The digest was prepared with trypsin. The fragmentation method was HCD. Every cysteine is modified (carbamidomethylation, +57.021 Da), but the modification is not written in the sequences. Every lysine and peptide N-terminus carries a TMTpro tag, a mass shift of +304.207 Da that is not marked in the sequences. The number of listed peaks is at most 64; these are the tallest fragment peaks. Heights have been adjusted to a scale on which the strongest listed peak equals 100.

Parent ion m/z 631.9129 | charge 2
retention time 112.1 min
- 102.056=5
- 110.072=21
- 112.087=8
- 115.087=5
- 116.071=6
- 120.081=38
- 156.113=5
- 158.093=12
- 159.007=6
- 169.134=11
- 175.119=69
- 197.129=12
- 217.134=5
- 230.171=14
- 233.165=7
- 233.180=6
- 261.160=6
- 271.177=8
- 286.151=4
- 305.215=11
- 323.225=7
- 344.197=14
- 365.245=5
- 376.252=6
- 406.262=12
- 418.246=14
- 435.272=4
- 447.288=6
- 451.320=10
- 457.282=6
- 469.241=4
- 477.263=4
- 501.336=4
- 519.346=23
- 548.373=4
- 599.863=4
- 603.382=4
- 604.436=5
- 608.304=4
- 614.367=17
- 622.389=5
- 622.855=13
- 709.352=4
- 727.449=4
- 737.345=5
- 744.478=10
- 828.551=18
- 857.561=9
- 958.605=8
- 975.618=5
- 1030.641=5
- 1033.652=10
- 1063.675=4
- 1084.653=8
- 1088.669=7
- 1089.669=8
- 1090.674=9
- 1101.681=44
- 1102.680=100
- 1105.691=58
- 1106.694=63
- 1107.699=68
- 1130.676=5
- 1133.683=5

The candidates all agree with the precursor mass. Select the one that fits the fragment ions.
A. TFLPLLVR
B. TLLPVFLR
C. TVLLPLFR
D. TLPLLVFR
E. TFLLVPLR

The answer is B, TLLPVFLR. Count the b and y ions that match: 3 for A, 8 for B, 5 for C, 5 for D and 4 for E.

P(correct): 95%
Fragment assignments: 112.087: immonium R-NH3; 120.081: immonium F; 158.093: y1-NH3; 175.119: y1; 271.177: y2-NH3; 305.215: intact tag; 344.197: PVF internal; 406.262: b1; 418.246: y3-NH3; 435.272: y3; 457.282: LPVF internal; 501.336: b2-H2O; 519.346: b2; 604.436: a3; 614.367: y5-NH3; 727.449: y6-NH3; 744.478: y6; 828.551: b5; 857.561: y7; 975.618: b6